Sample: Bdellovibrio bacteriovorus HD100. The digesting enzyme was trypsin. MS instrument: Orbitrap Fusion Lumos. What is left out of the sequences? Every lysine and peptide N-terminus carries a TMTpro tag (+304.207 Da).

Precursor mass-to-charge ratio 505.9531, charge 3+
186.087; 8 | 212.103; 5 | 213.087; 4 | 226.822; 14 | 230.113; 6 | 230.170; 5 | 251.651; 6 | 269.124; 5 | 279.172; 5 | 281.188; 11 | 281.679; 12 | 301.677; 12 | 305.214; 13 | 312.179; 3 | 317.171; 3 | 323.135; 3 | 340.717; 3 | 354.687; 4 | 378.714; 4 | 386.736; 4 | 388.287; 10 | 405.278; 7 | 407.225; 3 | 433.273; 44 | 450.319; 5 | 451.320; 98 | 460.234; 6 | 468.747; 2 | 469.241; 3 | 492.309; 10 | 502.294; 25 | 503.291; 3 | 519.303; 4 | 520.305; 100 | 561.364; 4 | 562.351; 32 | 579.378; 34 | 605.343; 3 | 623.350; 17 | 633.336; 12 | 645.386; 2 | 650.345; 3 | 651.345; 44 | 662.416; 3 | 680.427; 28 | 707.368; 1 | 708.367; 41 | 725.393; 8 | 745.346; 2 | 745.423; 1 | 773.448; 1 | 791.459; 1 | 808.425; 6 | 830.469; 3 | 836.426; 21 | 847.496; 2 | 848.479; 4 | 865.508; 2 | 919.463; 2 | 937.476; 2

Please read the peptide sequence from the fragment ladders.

Charge 3+ and m/z 505.9531 put the neutral mass of the precursor at 1514.837 Da.

Stepping through the y ions from the C-terminus, beginning from water plus a proton (19.018):
y1 451.320: +432.302 = K(+304.21)
y2 579.378: +128.058 = Q
y3 680.427: +101.049 = T
y5 865.508: +185.081 = a mass that would fit A + N, or G + Q
From the last y ion to the whole peptide (MH+): 650.34 = an unassigned stretch

The b ions, taken from the N-terminus, build up from a proton (1.007):
b1 433.273: +432.266 = Q with the terminal +304.21
b2 520.305: +87.032 = S
b3 651.345: +131.040 = M
b4 708.367: +57.022 = G
b5 836.426: +128.059 = Q
b6 937.476: +101.050 = T
How far from the last b ion to MH+ minus water? 560.36 = a mass that would fit K(+304.21) + Q

The assignment is QSMGQTQK, and calculation gives its mass as 1514.837 Da.

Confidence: high
Peaks accounted for:
internal-GQ 186.087
internal-QT-H2O 212.103
internal-QT 230.113
y2-NH3++ 281.679
cleaved tag 305.214
y3++ 340.717
a1 405.278
b1 433.273
y1 451.320
a2 492.309
b2-H2O 502.294
b2 520.305
y2-H2O 561.364
y2-NH3 562.351
y2 579.378
a3 623.350
b3-H2O 633.336
b3 651.345
y3-H2O 662.416
y3 680.427
b4 708.367
y4-NH3 791.459
a5 808.425
b5 836.426
y5-H2O 847.496
y5-NH3 848.479
y5 865.508
b6-H2O 919.463
b6 937.476